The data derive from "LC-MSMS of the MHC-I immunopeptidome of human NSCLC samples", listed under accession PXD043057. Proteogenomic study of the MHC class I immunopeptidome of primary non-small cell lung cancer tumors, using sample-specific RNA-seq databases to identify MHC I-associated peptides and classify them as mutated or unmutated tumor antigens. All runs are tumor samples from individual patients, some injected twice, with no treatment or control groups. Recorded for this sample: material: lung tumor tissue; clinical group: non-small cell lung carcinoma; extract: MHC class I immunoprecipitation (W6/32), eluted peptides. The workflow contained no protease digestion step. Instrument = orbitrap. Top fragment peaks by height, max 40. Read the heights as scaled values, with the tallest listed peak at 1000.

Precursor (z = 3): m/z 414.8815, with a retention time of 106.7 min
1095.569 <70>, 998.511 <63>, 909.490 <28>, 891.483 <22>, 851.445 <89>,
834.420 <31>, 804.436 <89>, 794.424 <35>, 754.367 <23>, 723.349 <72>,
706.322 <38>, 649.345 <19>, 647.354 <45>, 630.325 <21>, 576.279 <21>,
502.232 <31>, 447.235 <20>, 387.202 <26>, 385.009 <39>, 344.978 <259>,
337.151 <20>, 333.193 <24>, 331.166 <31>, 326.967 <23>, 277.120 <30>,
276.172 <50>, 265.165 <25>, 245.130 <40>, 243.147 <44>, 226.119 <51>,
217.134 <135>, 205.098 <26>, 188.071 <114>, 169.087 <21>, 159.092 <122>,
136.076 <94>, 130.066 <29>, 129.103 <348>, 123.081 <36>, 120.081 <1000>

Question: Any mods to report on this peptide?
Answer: Nope.

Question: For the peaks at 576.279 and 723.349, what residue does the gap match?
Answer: The gap amounts to 147.070; the matching residue is phenylalanine (F) at residue mass 147.068.

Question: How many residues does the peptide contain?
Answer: Length: 9 residues.

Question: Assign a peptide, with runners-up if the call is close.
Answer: FPFKFENKW
Confidence in the match: 0.99
Not ruled out: none close

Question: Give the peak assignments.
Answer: 120.081 = F immonium | 159.092 = W immonium | 205.098 = y1 | 217.134 = a2 | 243.147 = NK internal | 245.130 = b2 | 276.172 = FK internal | 277.120 = FE internal | 333.193 = y2 | 447.235 = y3 | 576.279 = y4 | 649.345 = b5-H2O | 706.322 = y5-NH3 | 723.349 = y5 | 834.420 = y6-NH3 | 851.445 = y6 | 998.511 = y7 | 1095.569 = y8

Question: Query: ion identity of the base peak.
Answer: The identity of the m/z 120.081 peak is F immonium: the immonium ion of phenylalanine.

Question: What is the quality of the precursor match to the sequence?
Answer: Theory gives m/z 414.8817; the error is then -0.5 ppm.

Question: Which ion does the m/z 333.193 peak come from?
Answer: The signal at m/z 333.193 is annotated y2: the last 2 residues (KW), charge 1+.

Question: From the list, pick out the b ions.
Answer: b2.